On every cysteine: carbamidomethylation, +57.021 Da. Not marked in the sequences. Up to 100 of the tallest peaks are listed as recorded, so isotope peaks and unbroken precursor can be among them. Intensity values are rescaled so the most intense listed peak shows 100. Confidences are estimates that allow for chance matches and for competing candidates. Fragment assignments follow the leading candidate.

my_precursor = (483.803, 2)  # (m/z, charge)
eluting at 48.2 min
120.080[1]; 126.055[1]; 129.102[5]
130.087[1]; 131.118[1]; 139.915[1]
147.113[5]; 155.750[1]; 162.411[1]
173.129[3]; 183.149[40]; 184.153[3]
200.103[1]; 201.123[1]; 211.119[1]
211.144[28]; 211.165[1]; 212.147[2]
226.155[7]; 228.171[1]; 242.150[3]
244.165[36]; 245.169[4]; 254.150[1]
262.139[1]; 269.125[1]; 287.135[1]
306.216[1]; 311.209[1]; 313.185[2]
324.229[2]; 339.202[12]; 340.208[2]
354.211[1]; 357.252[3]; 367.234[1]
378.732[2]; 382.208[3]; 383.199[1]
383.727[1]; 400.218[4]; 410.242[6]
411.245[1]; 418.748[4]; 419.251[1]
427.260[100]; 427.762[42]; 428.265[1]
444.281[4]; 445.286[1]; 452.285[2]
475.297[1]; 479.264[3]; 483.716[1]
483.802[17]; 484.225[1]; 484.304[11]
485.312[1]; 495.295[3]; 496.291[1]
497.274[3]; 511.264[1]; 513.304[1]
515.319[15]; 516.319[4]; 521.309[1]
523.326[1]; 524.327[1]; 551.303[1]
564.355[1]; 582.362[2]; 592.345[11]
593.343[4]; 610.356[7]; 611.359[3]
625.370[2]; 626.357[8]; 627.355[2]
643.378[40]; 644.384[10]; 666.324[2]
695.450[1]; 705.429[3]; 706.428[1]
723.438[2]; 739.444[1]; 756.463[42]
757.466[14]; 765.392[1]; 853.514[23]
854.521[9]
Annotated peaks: 427.260 (y8^2+), 427.762 (y8^2+ isotope), 756.463 (y7), 643.378 (y6), 183.149 (a2), 244.165 (y2), 211.144 (b2), 853.514 (y8), 483.802 (parent^2+), 515.319 (y5), 757.466 (y7 isotope), 339.202 (internal PLQ), 592.345 (b6-H2O), 484.304 (parent^2+ isotope), 644.384 (y6 isotope), 854.521 (y8 isotope), 626.357 (y6-NH3), 226.155 (y2-H2O), 610.356 (b6), 410.242 (internal PLQA), 129.102 (y1-H2O), 147.113 (y1), 593.343 (b6-H2O isotope), 418.748 (y8-NH3^2+), 245.169 (y2 isotope), 516.319 (y5 isotope), 444.281 (y4), 400.218 (internal LQAS), 705.429 (b7-H2O), 497.274 (internal PLQAS), 357.252 (y3), 242.150 (internal LQ), 184.153 (a2 isotope), 173.129 (internal SL-CO), 611.359 (b6 isotope), 212.147 (b2 isotope), 313.185 (y6-H2O^2+), 625.370 (y6-H2O), 324.229 (b3), 723.438 (b7), 452.285 (b4), 582.362 (a6), 378.732 (y7^2+), 340.208 (internal PLQ isotope), 627.355 (y6-NH3 isotope), 445.286 (y4 isotope), 130.087 (y1-NH3), 419.251 (y8-NH3^2+ isotope), 428.265 (y8^2+ 2nd isotope), 695.450 (a7), 200.103 (internal QA), 269.125 (internal QAS-H2O), 287.135 (internal QAS), 201.123 (internal SL), 306.216 (b3-H2O), 523.326 (b5), 706.428 (b7-H2O isotope), 411.245 (internal PLQA isotope)
Peptide: LPLQASLPK [0.99]
Formula: C45H79N11O12 | Share of listed intensity explained: 94% | Source protein: Probable beta-glucosidase A (bglA, Q2UUD6) | Residues: 851-859

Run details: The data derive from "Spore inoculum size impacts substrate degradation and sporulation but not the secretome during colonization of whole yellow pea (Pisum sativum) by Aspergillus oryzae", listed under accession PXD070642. Organisms in this study: Lathyrus oleraceus and Aspergillus oryzae RIB40. Sample conditions: material: aqueous extract of colonized pea; time: 7 days; medium: whole yellow pea (solid-state fermentation). The digest was prepared with trypsin. The measurements were made on Orbitrap Exploris 480.